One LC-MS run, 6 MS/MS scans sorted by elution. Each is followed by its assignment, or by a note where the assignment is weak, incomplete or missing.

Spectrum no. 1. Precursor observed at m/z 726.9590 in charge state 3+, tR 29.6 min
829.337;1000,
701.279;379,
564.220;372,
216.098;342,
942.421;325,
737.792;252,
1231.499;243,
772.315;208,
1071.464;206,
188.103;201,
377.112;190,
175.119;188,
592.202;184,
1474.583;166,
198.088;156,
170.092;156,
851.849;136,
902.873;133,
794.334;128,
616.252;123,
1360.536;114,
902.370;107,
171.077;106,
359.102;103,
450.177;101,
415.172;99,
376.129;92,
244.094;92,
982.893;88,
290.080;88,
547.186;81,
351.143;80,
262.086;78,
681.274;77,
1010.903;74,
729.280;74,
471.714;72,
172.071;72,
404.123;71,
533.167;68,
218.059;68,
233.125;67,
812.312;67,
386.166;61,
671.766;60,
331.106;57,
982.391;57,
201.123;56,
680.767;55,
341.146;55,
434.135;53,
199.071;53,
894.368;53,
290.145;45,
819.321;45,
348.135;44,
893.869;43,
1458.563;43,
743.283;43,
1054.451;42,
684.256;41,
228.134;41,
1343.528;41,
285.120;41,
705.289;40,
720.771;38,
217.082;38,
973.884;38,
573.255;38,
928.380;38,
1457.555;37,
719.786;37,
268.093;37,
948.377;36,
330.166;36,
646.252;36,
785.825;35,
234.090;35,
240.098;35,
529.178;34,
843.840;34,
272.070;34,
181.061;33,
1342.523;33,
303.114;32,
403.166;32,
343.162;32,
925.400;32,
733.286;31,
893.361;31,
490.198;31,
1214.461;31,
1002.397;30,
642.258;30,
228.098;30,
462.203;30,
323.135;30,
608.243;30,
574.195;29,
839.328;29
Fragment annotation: 829.337: y7 | 701.279: y5 | 564.220: y4 | 216.098: b2 | 942.421: y8 | 737.792: y12++ | 1231.499: y10 | 772.315: y6 | 1071.464: y9 | 188.103: a2 | 377.112: int(C(+57.02)TD) | 175.119: y1 | 592.202: b5 | 1474.583: y12 | 198.088: b2-H2O | 851.849: y14++ | 902.873: y15++ isotope | 794.334: y13++ | 616.252: y10++ | 1360.536: y11 | 902.370: y15++ | 359.102: int(C(+57.02)TD-H2O) | 450.177: y3 | 415.172: y7++ | 376.129: b3 | 244.094: int(NE) | 982.893: y16++ isotope | 290.080: int(EC(+57.02)) | 351.143: y5++ | 262.086: int(C(+57.02)T) | 681.274: y11++ isotope | 1010.903: y17++ | 729.280: y12-NH3++ | 471.714: y8++ | 404.123: int(NEC(+57.02)) | 533.167: int(NEC(+57.02)E) | 218.059: int(GC(+57.02)) | 812.312: y7-NH3 | 671.766: y11-H2O++ | 982.391: y16++ | 680.767: y11++ | 434.135: int(GC(+57.02)TD) | 894.368: y15-H2O++ 2nd isotope | 290.145: y2 | 348.135: a3 | 893.869: y15-H2O++ isotope | 1458.563: y12-NH3 isotope | 684.256: y5-NH3 | 228.134: int(IN) | 1343.528: y11-H2O isotope | 705.289: b6 | 217.082: y3-NH3++ | 973.884: y16-NH3++ | 1457.555: y12-NH3 | 948.377: b8 | 330.166: int(TDI) | 785.825: y13-NH3++ | 234.090: int(C(+57.02)T-CO) | 272.070: int(EC(+57.02)-H2O) | 1342.523: y11-H2O | 403.166: int(C(+57.02)EI) | 343.162: int(DIN) | 925.400: y8-NH3 | 893.361: y15-H2O++ | 490.198: int(C(+57.02)TDI) | 1214.461: y10-NH3 | 574.195: b5-H2O
Call: (+57.02)-TGC(+57.02)TDINEC(+57.02)EIGAHNC(+57.02)DR
Assignment confidence: 0.90
Modified residues: carbamidomethylation on the N-terminus, carbamidomethylation on C3, carbamidomethylation on C9 and carbamidomethylation on C16
Backbone bonds with an ion: 17 of 17

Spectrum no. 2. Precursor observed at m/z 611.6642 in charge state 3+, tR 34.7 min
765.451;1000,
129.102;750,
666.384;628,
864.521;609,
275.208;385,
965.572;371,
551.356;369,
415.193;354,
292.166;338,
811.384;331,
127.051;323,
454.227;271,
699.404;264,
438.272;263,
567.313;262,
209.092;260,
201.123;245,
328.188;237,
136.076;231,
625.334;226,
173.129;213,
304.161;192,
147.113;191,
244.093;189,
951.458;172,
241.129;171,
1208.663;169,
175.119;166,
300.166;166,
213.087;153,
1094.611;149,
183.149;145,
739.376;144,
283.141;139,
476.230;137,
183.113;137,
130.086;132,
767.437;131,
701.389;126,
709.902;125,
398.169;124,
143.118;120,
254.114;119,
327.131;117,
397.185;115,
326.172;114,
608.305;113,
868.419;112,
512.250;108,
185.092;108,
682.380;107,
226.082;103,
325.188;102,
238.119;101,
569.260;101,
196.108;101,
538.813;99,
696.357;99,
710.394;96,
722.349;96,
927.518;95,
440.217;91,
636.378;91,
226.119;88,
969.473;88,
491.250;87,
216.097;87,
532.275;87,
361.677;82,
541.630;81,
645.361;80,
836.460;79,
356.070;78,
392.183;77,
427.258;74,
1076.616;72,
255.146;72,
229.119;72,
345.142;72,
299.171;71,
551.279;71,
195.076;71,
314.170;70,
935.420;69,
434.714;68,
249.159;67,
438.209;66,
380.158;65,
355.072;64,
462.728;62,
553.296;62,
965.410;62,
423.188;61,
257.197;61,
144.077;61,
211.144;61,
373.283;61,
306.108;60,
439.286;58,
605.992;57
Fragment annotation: 765.451: y6 | 129.102: y1-H2O | 666.384: y5 | 864.521: y7 | 275.208: y2 | 965.572: y8 | 551.356: y4 | 415.193: b3 | 292.166: int(YK) | 454.227: int(PLNE) | 438.272: y3 | 201.123: int(TV) | 328.188: int(VDL) | 136.076: imm Y | 625.334: b5 | 173.129: int(TV-CO) | 304.161: b5-H2O++ | 147.113: y1 | 244.093: int(NE) | 951.458: b8-H2O | 1208.663: y10 | 300.166: b2 | 213.087: int(DP) | 1094.611: y9 | 183.149: int(PL-CO) | 739.376: b6 | 283.141: b2-NH3 | 476.230: b8-H2O++ | 183.113: int(TV-H2O) | 130.086: y1-NH3 | 701.389: y12-NH3++ | 709.902: y12++ | 398.169: b3-NH3 | 327.131: int(NET-H2O) | 397.185: b3-H2O | 326.172: int(DPL) | 608.305: b5-NH3 | 868.419: b7 | 512.250: b4 | 185.092: int(DP-CO) | 226.082: int(NE-H2O) | 325.188: int(PLN) | 722.349: b6-NH3 | 440.217: int(DPLN) | 969.473: b8 | 491.250: int(VDLY) | 216.097: int(NE-CO) | 361.677: b6-NH3++ | 392.183: int(DLY) | 427.258: int(VVDL) | 1076.616: y9-H2O | 229.119: int(DL) | 345.142: int(NET) | 314.170: int(VVD) | 434.714: b7++ | 257.197: y2-H2O | 144.077: a1 | 211.144: int(PL) | 605.992: precursor-NH3+++
Call: (+57.02)-NKDPLNETVVDLYKK
Assignment confidence: 0.60
Other candidates: NK(+57.02)DPLNETVVDLYKK, probability 0.10

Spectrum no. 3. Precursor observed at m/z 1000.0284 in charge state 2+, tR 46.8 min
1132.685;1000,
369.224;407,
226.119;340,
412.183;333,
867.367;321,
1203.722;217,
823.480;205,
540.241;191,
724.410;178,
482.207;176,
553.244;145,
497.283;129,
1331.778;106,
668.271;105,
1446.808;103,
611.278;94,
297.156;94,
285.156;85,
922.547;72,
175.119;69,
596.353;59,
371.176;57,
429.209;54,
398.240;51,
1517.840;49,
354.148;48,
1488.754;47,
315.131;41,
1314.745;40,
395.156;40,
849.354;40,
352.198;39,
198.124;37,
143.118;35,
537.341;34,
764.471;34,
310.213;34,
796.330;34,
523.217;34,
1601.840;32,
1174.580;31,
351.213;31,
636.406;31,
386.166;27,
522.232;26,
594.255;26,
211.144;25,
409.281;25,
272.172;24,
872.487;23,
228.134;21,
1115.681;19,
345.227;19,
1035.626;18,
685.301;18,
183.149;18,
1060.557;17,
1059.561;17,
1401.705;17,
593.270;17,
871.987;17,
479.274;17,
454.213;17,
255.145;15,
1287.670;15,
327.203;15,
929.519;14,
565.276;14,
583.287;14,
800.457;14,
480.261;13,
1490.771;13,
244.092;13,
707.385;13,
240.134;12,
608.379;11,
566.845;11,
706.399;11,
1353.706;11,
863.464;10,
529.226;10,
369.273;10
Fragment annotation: 1132.685: y10 | 369.224: y3 | 226.119: int(QP) | 412.183: int(DQAP) | 867.367: b8 | 1203.722: y11 | 823.480: y7 | 724.410: y6 | 482.207: b4 | 553.244: b5 | 497.283: y4 | 1331.778: y12 | 668.271: b6 | 1446.808: y13 | 297.156: int(QAP) | 922.547: y8 | 175.119: y1 | 596.353: y5 | 371.176: b3 | 1517.840: y14 | 315.131: int(ADQ) | 1314.745: y12-NH3 | 395.156: int(PQ(-17.03)AD) | 849.354: b8-H2O | 352.198: y3-NH3 | 198.124: int(QP-CO) | 537.341: int(PLVVQ) | 310.213: int(PLV) | 796.330: b7 | 523.217: int(PQ(-17.03)ADQ) | 351.213: y3-H2O | 636.406: int(PLVVQV) | 386.166: int(ADQA) | 594.255: int(PQ(-17.03)ADQA) | 211.144: int(LP) | 409.281: int(PLVV) | 272.172: y2 | 228.134: int(VQ) | 1035.626: y9 | 183.149: int(LP-CO) | 479.274: y4-H2O | 454.213: a4 | 255.145: y2-NH3 | 327.203: int(VVQ) | 480.261: y4-NH3 | 244.092: int(DQ) | 707.385: y6-NH3 | 566.845: y10++ | 863.464: y16++
Call: C(+57.02)LPQ(-17.03)ADQAPLVVQVQPPR
Assignment confidence: 0.75

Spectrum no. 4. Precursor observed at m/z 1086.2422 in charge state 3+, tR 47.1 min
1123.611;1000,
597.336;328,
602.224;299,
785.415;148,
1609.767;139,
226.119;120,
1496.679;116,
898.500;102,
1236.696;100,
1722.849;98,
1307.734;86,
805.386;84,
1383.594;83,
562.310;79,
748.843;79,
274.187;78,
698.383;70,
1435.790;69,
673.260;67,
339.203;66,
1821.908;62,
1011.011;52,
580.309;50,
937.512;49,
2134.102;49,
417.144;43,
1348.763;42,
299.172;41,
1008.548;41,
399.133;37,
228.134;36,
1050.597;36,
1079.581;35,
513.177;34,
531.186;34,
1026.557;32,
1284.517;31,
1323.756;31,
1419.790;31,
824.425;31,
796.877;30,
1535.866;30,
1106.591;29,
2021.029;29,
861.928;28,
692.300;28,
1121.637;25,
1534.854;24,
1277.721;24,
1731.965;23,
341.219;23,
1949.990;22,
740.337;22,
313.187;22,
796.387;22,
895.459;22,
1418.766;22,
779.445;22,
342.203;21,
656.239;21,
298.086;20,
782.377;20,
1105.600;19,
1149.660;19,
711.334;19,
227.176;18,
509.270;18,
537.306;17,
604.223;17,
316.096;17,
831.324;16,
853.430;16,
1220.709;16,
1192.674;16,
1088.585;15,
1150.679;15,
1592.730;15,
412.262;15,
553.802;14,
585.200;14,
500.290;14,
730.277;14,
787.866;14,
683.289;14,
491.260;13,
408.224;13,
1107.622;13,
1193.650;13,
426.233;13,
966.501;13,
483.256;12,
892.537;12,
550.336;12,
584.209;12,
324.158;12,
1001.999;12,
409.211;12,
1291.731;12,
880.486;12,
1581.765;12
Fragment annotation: 1123.611: y10 | 597.336: y5 | 602.224: b6 | 785.415: y7 | 1609.767: b16 | 226.119: int(PQ) | 1496.679: b15 | 898.500: y8 | 1236.696: y11 | 1722.849: b17 | 1307.734: y12 | 805.386: b16++ | 1383.594: b14 | 562.310: y10++ | 748.843: b15++ | 274.187: y2 | 698.383: y6 | 1435.790: y13 | 673.260: b7 | 339.203: int(LPQ) | 1821.908: b18 | 1011.011: b20++ | 580.309: y5-NH3 | 2134.102: b21 | 417.144: b4 | 299.172: y5++ | 1008.548: y9-H2O | 399.133: b4-H2O | 228.134: int(VQ) | 513.177: b5-H2O | 531.186: b5 | 1026.557: y9 | 1284.517: b13 | 796.877: b16-NH3++ | 1535.866: y14 isotope | 1106.591: y10-NH3 | 2021.029: b20 | 861.928: b17++ | 692.300: b14++ | 1534.854: y14 | 341.219: int(LVQ) | 1949.990: b19 | 740.337: b15-NH3++ | 313.187: int(QAL) | 796.387: b16-H2O++ | 1418.766: y13-NH3 | 656.239: b7-NH3 | 298.086: b3-H2O | 1105.600: y10-H2O | 227.176: int(LL) | 316.096: b3 | 831.324: b9 | 1592.730: b16-NH3 | 585.200: b6-NH3 | 730.277: b8 | 426.233: int(PQIS) | 483.256: y4-NH3 | 584.209: b6-H2O | 324.158: int(PPE) | 1001.999: b20-H2O++ | 880.486: y8-H2O | 1581.765: a16
Call: C(+39.99)TATNAAGTTQSHVLLLVQALPQISTPPEVR
Assignment confidence: 0.70

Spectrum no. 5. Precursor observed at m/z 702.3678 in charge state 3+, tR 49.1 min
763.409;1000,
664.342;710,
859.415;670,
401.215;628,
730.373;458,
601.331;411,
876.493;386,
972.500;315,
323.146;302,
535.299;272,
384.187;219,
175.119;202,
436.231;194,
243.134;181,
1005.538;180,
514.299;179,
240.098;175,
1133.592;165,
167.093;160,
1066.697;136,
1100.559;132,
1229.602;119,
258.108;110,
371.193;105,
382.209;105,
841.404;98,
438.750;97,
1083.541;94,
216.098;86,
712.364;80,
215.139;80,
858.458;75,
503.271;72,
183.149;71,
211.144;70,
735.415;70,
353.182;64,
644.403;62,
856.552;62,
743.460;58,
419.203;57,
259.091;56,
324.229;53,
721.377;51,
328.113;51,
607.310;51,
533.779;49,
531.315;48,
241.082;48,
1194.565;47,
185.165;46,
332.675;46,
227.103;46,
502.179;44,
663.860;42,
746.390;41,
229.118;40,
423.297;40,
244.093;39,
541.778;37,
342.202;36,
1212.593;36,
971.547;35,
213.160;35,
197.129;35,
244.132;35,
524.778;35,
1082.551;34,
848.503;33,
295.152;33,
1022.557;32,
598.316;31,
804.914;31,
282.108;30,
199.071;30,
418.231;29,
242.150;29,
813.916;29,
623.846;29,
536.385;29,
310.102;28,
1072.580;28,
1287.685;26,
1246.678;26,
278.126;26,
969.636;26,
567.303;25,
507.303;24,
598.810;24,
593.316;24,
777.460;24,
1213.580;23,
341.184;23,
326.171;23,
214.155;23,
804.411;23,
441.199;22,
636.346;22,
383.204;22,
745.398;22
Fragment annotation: 763.409: b6 | 664.342: b5 | 859.415: y7 | 401.215: y3 | 730.373: y6 | 601.331: y5 | 876.493: b7 | 972.500: y8 | 323.146: b2 | 535.299: b4 | 384.187: y3-NH3 | 175.119: y1 | 436.231: b3 | 243.134: int(IE) | 1005.538: b8 | 514.299: y4 | 240.098: int(EQ-H2O) | 1133.592: b9 | 167.093: a1 | 1100.559: y9 | 1229.602: y10 | 258.108: int(EQ) | 371.193: int(IEQ) | 382.209: b6++ | 841.404: y7-H2O | 438.750: b7++ | 1083.541: y9-NH3 | 712.364: y6-H2O | 215.139: int(IE-CO) | 503.271: b8++ | 183.149: int(LP-CO) | 211.144: int(LP) | 735.415: a6 | 353.182: int(IEQ-H2O) | 419.203: b3-NH3 | 259.091: int(EE) | 721.377: y12++ | 241.082: int(EE-H2O) | 185.165: int(LV-CO) | 332.675: b5++ | 227.103: int(PE) | 746.390: b6-NH3 | 229.118: int(VE) | 541.778: y9-H2O++ | 342.202: int(LVE) | 213.160: int(LV) | 1082.551: y9-H2O | 848.503: a7 | 295.152: a2 | 242.150: int(QL) | 623.846: b10++ | 1246.678: b10 | 567.303: b9++ | 507.303: a4 | 214.155: int(QL-CO) | 636.346: a5 | 383.204: y3-H2O | 745.398: b6-H2O
Call: H(+57.02)QLVEVIEQLEESLPER
Assignment confidence: 0.40
Other candidates: (+57.02)-HQLVEVIEQLEESLPER, probability 0.30

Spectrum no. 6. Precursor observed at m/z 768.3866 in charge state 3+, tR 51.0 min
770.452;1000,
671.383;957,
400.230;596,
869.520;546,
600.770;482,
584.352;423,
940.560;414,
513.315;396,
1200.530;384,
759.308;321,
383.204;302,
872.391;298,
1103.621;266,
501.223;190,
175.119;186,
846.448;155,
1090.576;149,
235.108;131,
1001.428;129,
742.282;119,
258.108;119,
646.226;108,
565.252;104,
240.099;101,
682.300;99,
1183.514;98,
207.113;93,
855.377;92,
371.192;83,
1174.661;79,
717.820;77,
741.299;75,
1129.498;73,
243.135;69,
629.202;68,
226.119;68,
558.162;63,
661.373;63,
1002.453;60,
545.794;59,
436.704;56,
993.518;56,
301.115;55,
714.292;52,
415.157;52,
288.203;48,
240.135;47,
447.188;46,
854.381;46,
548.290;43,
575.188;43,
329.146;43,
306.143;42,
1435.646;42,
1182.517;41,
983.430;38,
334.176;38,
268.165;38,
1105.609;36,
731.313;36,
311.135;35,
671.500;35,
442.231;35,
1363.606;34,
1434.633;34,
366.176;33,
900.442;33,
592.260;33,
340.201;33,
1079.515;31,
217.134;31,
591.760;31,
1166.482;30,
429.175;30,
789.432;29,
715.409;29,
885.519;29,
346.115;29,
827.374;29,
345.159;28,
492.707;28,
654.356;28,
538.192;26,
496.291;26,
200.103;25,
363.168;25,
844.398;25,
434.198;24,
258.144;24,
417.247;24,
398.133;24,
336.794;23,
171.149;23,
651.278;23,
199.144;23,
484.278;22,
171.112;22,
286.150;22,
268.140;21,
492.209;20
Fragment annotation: 770.452: y7 | 671.383: y6 | 400.230: y3 | 869.520: y8 | 584.352: y5 | 940.560: y9 | 513.315: y4 | 1200.530: b11 | 759.308: b7 | 383.204: y3-NH3 | 872.391: b8 | 1103.621: y10 | 175.119: y1 | 235.108: int(AY) | 1001.428: b9 | 742.282: b7-NH3 | 258.108: int(EQ) | 646.226: b6 | 240.099: int(EQ-H2O) | 1183.514: b11-NH3 | 207.113: int(AY-CO) | 371.192: int(LEQ) | 1174.661: y11 | 741.299: b7-H2O | 1129.498: b10 | 243.135: int(LE) | 629.202: b6-NH3 | 226.119: int(PQ) | 558.162: b5-NH3 | 993.518: y18-NH3++ | 301.115: b3 | 415.157: b4 | 240.135: int(VSA-H2O) | 854.381: b8-H2O | 575.188: b5 | 329.146: int(EQA) | 306.143: int(AYA) | 1435.646: b13 isotope | 1182.517: b11-H2O | 983.430: b9-H2O | 334.176: int(YAV) | 731.313: a7 | 311.135: int(EQA-H2O) | 442.231: int(LEQA) | 1363.606: b12 | 1434.633: b13 | 346.115: int(NC(+57.02)A) | 345.159: int(C(+57.02)AL) | 654.356: y6-NH3 | 496.291: y4-NH3 | 200.103: int(QA) | 363.168: int(QAY) | 844.398: a8 | 258.144: int(VSA) | 398.133: b4-NH3 | 171.149: int(VV-CO) | 199.144: int(VV) | 484.278: int(LLEQ) | 171.112: int(AV) | 286.150: y2-NH3 | 492.209: int(EQAY)
Call: N(+0.98)GQNC(+57.02)ALLEQAYAVVSALPQR
Assignment confidence: 0.95
Modified residues: deamidation on N1 and carbamidomethylation on C5
Backbone bonds with an ion: 17 of 20

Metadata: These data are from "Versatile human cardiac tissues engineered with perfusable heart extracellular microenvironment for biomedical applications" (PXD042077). Sample organism: Sus scrofa domesticus. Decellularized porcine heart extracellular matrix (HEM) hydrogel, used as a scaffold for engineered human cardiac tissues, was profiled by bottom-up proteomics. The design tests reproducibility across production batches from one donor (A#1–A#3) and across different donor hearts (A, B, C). Recorded for this sample: material: decellularized heart extracellular matrix hydrogel. The enzyme used for digestion was trypsin. Fragmentation by HCD; spectra measured on Q Exactive HF.